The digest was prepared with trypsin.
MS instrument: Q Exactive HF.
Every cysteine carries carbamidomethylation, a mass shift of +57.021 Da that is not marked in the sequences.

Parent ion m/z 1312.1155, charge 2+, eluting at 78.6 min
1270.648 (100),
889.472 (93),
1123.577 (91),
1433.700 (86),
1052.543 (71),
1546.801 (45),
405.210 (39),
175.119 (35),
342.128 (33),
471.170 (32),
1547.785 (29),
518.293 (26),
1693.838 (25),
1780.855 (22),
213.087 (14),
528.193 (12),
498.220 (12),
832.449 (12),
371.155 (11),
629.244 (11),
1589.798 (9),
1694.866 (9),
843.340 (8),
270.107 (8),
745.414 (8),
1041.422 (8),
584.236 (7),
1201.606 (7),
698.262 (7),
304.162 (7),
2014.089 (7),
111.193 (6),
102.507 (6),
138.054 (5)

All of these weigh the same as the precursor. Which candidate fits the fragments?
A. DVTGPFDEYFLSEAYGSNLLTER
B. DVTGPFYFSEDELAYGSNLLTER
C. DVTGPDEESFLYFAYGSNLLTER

C

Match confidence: confident
Annotated peaks: 1270.648 -> y11, 889.472 -> y8, 1123.577 -> y10, 1433.700 -> y12, 1052.543 -> y9, 1546.801 -> y13, 405.210 -> y3, 175.119 -> y1, 342.128 -> internal-PDE, 471.170 -> internal-PDEE, 518.293 -> y4, 1693.838 -> y14, 1780.855 -> y15, 213.087 -> internal-PD, 832.449 -> y7, 371.155 -> internal-TGPD, 843.340 -> b8, 270.107 -> internal-GPD, 745.414 -> y6, 304.162 -> y2